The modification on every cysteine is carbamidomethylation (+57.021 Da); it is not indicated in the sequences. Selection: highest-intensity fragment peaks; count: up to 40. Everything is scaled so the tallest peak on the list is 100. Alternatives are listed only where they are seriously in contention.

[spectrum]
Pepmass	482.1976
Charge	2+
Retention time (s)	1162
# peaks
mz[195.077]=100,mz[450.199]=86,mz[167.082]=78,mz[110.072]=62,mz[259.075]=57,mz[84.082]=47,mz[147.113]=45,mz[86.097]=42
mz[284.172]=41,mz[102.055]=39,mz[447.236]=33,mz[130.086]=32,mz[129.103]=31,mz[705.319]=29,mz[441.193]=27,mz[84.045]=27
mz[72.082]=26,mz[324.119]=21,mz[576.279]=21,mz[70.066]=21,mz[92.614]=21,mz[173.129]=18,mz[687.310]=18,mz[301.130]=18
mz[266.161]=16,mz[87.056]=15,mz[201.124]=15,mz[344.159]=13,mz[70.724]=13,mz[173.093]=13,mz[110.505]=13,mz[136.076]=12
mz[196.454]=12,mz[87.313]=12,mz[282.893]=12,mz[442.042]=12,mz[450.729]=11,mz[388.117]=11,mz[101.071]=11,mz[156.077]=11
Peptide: [Gln->pyro-Glu]-QM[Oxidation]EEYHK
ID confidence: near certain, 99%
Could also be: none
PTMs: cyclisation to pyroglutamate on the N-terminus and oxidation on M2 | Explained intensity: 66% | Backbone bonds with an ion: 5 of 6 | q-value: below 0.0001 | From protein: Periplakin (PPL, A0A671V0I1) | Taxon: Sparus aurata | Measured neutral mass: 962.381 Da | Residues the ladder does not order: Q1-M2
Ion assignments:
a_1+: 84.045
imm. K-NH3: 84.082
imm. Q: 101.071
imm. E: 102.055
imm. H: 110.072
y_1-H2O+: 129.103
y_1-NH3+: 130.086
imm. Y: 136.076
y_1+: 147.113
b_2-CH4SO+: 195.077
b_2+: 259.075
y_2-H2O+: 266.161
y_2+: 284.172
b_3-CH4SO+: 324.119
y_5-H2O++: 344.159
b_3+: 388.117
y_3+: 447.236
parent-CH4SO++: 450.199
y_4+: 576.279
y_5-H2O+: 687.310
y_5+: 705.319

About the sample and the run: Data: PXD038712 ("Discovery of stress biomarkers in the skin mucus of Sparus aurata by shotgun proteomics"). The sample was prepared from Sparus aurata. Conditions of this sample: material: skin mucus; treatment: hypoxia. Protease: trypsin. The experiment used Q Exactive as its mass spectrometer.